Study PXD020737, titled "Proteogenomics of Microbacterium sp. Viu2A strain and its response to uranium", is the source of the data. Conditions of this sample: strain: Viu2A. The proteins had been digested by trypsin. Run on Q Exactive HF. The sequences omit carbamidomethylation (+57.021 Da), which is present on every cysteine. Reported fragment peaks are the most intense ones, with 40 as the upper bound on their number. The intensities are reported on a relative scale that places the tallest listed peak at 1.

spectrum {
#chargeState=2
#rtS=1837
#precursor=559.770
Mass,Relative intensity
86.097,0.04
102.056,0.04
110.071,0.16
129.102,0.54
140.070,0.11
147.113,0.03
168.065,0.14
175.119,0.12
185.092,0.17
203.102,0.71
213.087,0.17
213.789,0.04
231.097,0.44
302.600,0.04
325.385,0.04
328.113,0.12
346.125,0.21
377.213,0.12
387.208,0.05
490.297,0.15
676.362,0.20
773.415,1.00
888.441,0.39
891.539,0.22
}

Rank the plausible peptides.
TEDPDALTTR
Certainty: firm, 99%

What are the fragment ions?
mz,ion
175.12,y1+
377.21,y3+
490.30,y4+
676.36,y6+
773.42,y7+
387.21,y7++
888.44,y8+
231.10,b2+
346.13,b3+
213.09,b2-H2O+
328.11,b3-H2O+
203.10,a2+
86.10,imm L/I
102.06,imm E

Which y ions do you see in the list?
y1, y3, y4, y6, y7 and y8.

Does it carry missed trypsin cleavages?
No.

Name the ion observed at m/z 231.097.
Assignment for m/z 231.097: b2+, i.e. the first 2 residues (TE), charge 1+.

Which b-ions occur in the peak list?
b2 and b3.